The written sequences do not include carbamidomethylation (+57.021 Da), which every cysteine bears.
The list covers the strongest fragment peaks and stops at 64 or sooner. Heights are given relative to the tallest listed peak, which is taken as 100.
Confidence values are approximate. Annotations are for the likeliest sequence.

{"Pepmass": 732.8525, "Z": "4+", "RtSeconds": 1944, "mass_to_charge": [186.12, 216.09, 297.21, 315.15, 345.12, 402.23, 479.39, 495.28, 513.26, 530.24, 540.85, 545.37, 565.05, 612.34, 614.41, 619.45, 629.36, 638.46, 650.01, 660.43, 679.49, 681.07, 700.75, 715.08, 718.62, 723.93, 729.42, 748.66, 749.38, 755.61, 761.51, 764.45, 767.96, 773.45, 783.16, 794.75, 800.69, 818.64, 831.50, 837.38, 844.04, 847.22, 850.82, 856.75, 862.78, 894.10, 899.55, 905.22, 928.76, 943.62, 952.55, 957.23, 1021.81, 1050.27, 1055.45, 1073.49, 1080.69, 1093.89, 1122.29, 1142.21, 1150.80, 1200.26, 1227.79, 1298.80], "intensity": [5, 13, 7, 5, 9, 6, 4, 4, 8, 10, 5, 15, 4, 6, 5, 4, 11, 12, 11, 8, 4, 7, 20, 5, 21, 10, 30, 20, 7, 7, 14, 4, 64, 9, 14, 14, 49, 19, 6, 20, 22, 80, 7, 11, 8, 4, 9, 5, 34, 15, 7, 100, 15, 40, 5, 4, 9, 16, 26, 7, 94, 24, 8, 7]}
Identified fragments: 545.37 (y4), 660.43 (y5 +D), 773.45 (y6 +L), 943.62 (y8 +VA), 1080.69 (y9 +H), 540.85 (y9++), 1227.79 (y10 +F), 614.41 (y10++), 1298.80 (y11 +A), 650.01 (y11++), 718.62 (y12++ +H), 783.16 (y13++ +E), 818.64 (y14++ +A), 847.22 (y15++ +G), 565.05 (y15+++), 928.76 (y16++ +Y), 957.23 (y17++ +G), 1021.81 (y18++ +E), 1050.27 (y19++ +G), 700.75 (y19+++), 1093.89 (y20++ +S), 729.42 (y20+++), 1122.29 (y21++ +G), 748.66 (y21+++), 1150.80 (y22++ +G), 1200.26 (y23++ +V), 800.69 (y23+++), 905.22 (y26+++ +EGQ), 216.09 (b2 +TN), 345.12 (b3 +E), 402.23 (b4 +G), 530.24 (b5 +Q), 629.36 (b6 +V), 1073.49 (b12), 513.26 (b5-NH3), 612.34 (b6-NH3), 1055.45 (b12-H2O), 638.46 (b14-H2O++ or y17+++)
Suggested sequence: TNEGQVGGSGEGYGAEHAFHVALDKLER (0.99)
Modified residues: none
Formula: C125H190N38O44
Explained intensity: 75%
Neutral mass: 2927.381 Da
Residues whose order the peaks leave open: T1-N2, V21-A22, K25-R28

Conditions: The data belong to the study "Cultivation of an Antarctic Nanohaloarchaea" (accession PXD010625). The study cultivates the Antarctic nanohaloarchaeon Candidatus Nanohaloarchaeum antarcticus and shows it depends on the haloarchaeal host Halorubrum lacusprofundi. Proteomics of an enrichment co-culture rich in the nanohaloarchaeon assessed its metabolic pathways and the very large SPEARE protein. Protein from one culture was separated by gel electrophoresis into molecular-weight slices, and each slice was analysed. Conditions of this sample: run type: fraction series; organism: Candidatus Nanohaloarchaeum antarcticus with Halorubrum lacusprofundi (enrichment co-culture); material: cells (whole cell protein extract); extract: SDS-PAGE gel slice, in-gel trypsin digest; fraction: gel slice below 52 kDa. Digestion of the proteins employed trypsin. Data acquired on Orbitrap Fusion Lumos. Low-resolution MS/MS; allow 0.5 m/z on fragment masses.